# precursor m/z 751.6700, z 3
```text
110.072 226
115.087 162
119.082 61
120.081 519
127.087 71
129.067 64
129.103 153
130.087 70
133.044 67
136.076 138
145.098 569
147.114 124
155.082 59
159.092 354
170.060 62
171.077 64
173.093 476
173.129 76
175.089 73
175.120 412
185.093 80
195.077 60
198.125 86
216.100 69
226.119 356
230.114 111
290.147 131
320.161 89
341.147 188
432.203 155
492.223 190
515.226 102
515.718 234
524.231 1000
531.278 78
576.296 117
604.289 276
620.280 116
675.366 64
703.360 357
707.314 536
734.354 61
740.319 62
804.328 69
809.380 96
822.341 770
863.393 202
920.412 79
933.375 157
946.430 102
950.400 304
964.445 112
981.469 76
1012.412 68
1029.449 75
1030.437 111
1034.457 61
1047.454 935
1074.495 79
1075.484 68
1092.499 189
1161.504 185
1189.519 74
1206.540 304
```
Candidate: TAFFHVC(cam)TQNPQDSQW(ox)DR
Confidence in the match: 90%
Formula: C97H137N29O32S | Mass error: +7.8 ppm | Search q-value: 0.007 | Observed mass: 2251.988 Da | Residues the ladder does not order: T1-A2, F4-H5
Identified fragments: y1 (175.120); y2 (290.147); y3 (492.223); y4 (620.280); y5 (707.314); y6 (822.341); y7 (950.400); y8 (1047.454); y8²⁺ (524.231); y9 (1161.504); b2 (173.093); b3 (320.161); b5 (604.289); b6 (703.360); b7 (863.393); b7²⁺ (432.203); b8 (964.445); b9 (1092.499); b10 (1206.540); y6-H2O (804.328); y7-NH3 (933.375); y8-H2O (1029.449); y8-NH3 (1030.437); y8-H2O²⁺ (515.226); y8-NH3²⁺ (515.718); b2-H2O (155.082); b8-H2O (946.430); b9-H2O (1074.495); b10-NH3 (1189.519); a2 (145.098); a5 (576.296); a6 (675.366); int. PQ-CO (198.125); int. SQ (216.100); int. PQ (226.119); int. TQ (230.114); int. PQD (341.147); int. FFHV (531.278); imm(H) (110.072); imm(F) (120.081); imm(C(cam)) (133.044); imm(W) (159.092)

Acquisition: Species of origin: Homo sapiens. The digesting enzyme was trypsin. Instrument: Q Exactive, HCD.